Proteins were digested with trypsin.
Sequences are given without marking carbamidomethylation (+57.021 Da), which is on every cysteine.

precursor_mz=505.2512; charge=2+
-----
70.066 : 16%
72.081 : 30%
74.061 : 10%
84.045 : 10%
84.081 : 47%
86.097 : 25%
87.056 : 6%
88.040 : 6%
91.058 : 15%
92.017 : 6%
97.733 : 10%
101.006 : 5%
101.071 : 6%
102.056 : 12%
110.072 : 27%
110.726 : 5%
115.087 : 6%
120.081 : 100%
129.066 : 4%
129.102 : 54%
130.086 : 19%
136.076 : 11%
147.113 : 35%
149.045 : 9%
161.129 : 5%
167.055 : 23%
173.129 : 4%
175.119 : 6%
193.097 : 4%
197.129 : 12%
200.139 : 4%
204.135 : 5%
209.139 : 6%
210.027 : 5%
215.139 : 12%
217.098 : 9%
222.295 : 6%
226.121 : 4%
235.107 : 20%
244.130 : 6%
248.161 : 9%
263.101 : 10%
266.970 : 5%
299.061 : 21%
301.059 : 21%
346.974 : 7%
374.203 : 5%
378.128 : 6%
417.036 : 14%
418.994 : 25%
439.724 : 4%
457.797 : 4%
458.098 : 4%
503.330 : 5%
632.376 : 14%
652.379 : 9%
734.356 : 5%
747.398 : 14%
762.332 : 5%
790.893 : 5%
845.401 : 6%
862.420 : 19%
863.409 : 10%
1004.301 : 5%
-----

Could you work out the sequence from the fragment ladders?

The precursor ion at m/z 505.2512 carries charge 2+, so its neutral mass is 1008.488 Da.

From a start of water plus a proton (19.018), the y ions read from the C-terminal end:
y1 147.113: +128.095 = K
y2 248.161: +101.048 = T
y4 503.330: +255.169 = a gap (could be R + V, in either order)
y5 632.376: +129.046 = E
y6 747.398: +115.022 = D
y7 862.420: +115.022 = D
MH+ exceeds the last y ion by 147.08, corresponding to F

b-ion series, N-terminus onward, starting at 1.007 (a proton):
b2 263.101: +262.094 = a gap (could be D + F, or M + M, in either order)
b3 378.128: +115.027 = D
b? 762.332: +384.204 = residues left unassigned
Taking water and the last b ion from MH+ leaves 229.15 = a gap (could be K + T, in either order)

The steps fix FDDE[255.169 Da]TK, where a mass stands for residues that they leave open.

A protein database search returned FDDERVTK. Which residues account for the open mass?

255.169 Da is RV, whose residues add up to 255.170.
Calculated mass 1008.488 Da; observed 1008.488 Da.

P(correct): 0.99
Peaks accounted for: 72.081 -> Imm-V | 74.061 -> Imm-T | 84.045 -> Imm-E-H2O | 84.081 -> Imm-K-NH3 | 88.040 -> Imm-D | 102.056 -> Imm-E | 120.081 -> Imm-F | 129.102 -> y1-H2O | 130.086 -> y1-NH3 | 147.113 -> y1 | 235.107 -> a2 | 248.161 -> y2 | 263.101 -> b2 | 374.203 -> y6++ | 378.128 -> b3 | 503.330 -> y4 | 632.376 -> y5 | 747.398 -> y6 | 762.332 -> b6 | 845.401 -> y7-NH3 | 862.420 -> y7